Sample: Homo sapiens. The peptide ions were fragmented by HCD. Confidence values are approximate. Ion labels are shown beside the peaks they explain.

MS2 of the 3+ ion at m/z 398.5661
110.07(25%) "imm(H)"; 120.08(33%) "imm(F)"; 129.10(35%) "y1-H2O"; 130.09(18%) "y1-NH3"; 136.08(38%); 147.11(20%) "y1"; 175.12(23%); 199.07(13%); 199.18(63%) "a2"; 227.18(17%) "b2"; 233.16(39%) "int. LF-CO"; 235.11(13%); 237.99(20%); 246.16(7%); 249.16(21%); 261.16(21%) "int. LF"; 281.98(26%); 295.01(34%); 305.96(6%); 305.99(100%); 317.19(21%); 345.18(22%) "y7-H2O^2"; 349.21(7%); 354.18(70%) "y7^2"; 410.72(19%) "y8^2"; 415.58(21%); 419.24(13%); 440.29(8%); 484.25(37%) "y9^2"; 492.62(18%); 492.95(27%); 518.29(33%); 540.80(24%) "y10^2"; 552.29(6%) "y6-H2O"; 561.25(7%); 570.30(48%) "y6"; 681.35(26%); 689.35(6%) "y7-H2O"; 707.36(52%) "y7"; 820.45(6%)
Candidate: LLFIHGGHTAK [very strong, 99%]
Theoretical neutral mass: 1192.6717 Da | Error: +4.0 ppm | Explained intensity: 53% | Bond coverage: 6 of 10 | Observed mass: 1192.676 Da | Order not shown by the fragments: G6-A10